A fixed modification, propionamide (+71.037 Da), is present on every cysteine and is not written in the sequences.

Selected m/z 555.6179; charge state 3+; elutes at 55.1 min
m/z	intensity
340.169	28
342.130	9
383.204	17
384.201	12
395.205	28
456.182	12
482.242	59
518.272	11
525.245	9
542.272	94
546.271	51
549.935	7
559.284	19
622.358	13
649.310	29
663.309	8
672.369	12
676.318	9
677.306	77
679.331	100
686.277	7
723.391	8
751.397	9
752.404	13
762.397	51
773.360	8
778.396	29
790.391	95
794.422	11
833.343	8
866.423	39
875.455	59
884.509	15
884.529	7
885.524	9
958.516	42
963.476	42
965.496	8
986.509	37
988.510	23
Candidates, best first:
1. RPEYMLPVHFYGR, 99%
Error: +1.5 ppm; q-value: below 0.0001; From protein: Glycogen phosphorylase, brain form (PYGB, P11216); Position in protein: 194-206; Precursor neutral mass: 1663.832 Da; Termini: one end was not made by the enzyme; Order not fixed by the main ion series: R1-E3, Y11-R13
Interpreted peaks:
- 340.17: y5++
- 383.20: b3+
- 384.20: internal-VHF
- 395.21: y3+
- 518.27: a4+
- 525.25: y4-NH3+
- 542.27: y4+
- 546.27: b4+
- 549.94: precursor-NH3+++
- 649.31: a5+
- 677.31: b5+
- 679.33: y5+
- 762.40: a6+
- 773.36: b6-NH3+
- 778.40: y6+
- 790.39: b6+
- 875.46: y7+
- 958.52: a8+
- 986.51: b8+

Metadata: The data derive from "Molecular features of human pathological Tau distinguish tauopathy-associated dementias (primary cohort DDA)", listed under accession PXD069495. The material is from Homo sapiens. Experimental condition: material: cerebral cortex; clinical group: chronic traumatic encephalopathy; extract: sarkosyl-insoluble fraction. Protease for the digest: trypsin. Instrument of acquisition: timsTOF Pro.